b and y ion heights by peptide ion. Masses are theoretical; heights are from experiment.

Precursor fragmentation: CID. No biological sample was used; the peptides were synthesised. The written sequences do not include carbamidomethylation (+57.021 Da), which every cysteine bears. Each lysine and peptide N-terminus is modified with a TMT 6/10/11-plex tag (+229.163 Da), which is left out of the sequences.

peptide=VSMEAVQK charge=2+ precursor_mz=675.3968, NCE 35
329.24 [0.370] [b1]
376.28 [0.390] [y1]
416.27 [0.260] [b2]
504.33 [0.550] [y2]
547.31 [0.270] [b3]
603.40 [0.320] [y3]
747.39 [0.460] [b5]
803.48 [0.290] [y5]
846.46 [0.440] [b6]
934.52 [0.260] [y6]
974.52 [0.320] [b7]
1021.55 [1.000] [y7]

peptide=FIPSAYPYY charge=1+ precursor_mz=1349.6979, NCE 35
377.24 [0.050] [b1]
442.20 [0.060] [y3]
490.32 [0.400] [b2]
587.38 [0.020] [b3]
605.26 [0.030] [y4]
674.41 [0.180] [b4]
745.44 [0.650] [b5]
860.38 [0.310] [y7]
908.51 [1.000] [b6]
973.47 [0.110] [y8]
1005.56 [0.030] [b7]
1168.62 [0.280] [b8]

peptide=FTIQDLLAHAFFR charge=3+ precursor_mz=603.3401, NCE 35
175.12 [0.010] [y1]
322.19 [0.060] [y2]
339.18 [0.430] [y5²⁺]
374.70 [0.280] [y6²⁺]
377.24 [0.040] [b1]
431.24 [0.140] [y7²⁺]
469.26 [0.280] [y3]
478.29 [0.150] [b2]
487.78 [0.370] [y8²⁺]
540.29 [0.660] [y4]
545.30 [0.050] [y9²⁺]
591.37 [0.300] [b3]
634.86 [0.240] [b9²⁺]
665.87 [0.010] [y11²⁺]
670.38 [0.240] [b10²⁺]
677.35 [0.870] [y5]
716.39 [0.020] [y12²⁺]
719.43 [0.090] [b4]
743.92 [0.140] [b11²⁺]
748.39 [0.840] [y6]
817.45 [0.130] [b12²⁺]
834.46 [1.000] [b5]
861.47 [0.360] [y7]
947.54 [0.420] [b6]
974.56 [0.030] [y8]
1060.62 [0.150] [b7]
1089.58 [0.040] [y9]
1131.66 [0.220] [b8]

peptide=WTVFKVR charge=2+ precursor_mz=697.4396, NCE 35
274.19 [0.030] [y2]
416.25 [0.430] [b1]
439.29 [0.040] [y5²⁺]
489.82 [0.070] [y6²⁺]
517.30 [0.260] [b2]
560.85 [0.350] [b5²⁺]
610.38 [0.460] [b6²⁺]
616.37 [0.220] [b3]
631.45 [0.150] [y3]
763.43 [0.120] [b4]
778.51 [0.360] [y4]
877.58 [0.310] [y5]
978.63 [1.000] [y6]
1120.69 [0.210] [b5]
1219.76 [0.390] [b6]

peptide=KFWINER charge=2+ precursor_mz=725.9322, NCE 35
304.16 [0.030] [y2]
418.20 [0.073] [y3]
517.33 [0.128] [b4²⁺]
531.29 [0.079] [y4]
574.36 [0.287] [b5²⁺]
587.43 [0.281] [b1]
638.88 [0.585] [b6²⁺]
717.37 [1.000] [y5]
734.50 [0.067] [b2]
864.44 [0.274] [y6]
920.58 [0.110] [b3]
1033.66 [0.140] [b4]
1147.70 [0.098] [b5]
1276.75 [0.610] [b6]

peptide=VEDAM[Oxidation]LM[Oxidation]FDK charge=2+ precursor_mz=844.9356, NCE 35
376.28 [0.857] [y1]
458.28 [0.143] [b2]
573.31 [1.000] [b3]
1116.56 [0.571] [y7]
1231.59 [0.143] [y8]
1313.60 [0.571] [b9]

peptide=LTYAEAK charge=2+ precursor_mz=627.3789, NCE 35
343.25 [0.460] [b1]
376.28 [0.270] [y1]
444.30 [0.320] [b2]
447.31 [0.700] [y2]
576.36 [0.340] [y3]
607.37 [0.300] [b3]
647.39 [0.490] [y4]
678.40 [0.300] [b4]
807.45 [0.600] [b5]
810.46 [0.510] [y5]
878.48 [0.200] [b6]
911.50 [1.000] [y6]

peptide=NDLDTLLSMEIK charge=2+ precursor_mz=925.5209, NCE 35
344.21 [0.070] [b1]
376.28 [0.320] [y1]
459.24 [0.510] [b2]
489.36 [0.310] [y2]
572.32 [0.120] [b3]
618.40 [0.170] [y3]
687.35 [1.000] [b4]
749.44 [0.190] [y4]
788.40 [0.190] [b5]
836.47 [0.480] [y5]
901.48 [0.280] [b6]
949.56 [0.320] [y6]
1014.57 [0.360] [b7]
1062.64 [0.140] [y7]
1101.60 [0.120] [b8]
1163.69 [0.730] [y8]
1232.64 [0.040] [b9]
1278.72 [0.150] [y9]
1361.68 [0.250] [b10]
1391.80 [0.310] [y10]
1474.77 [0.190] [b11]
1506.83 [0.060] [y11]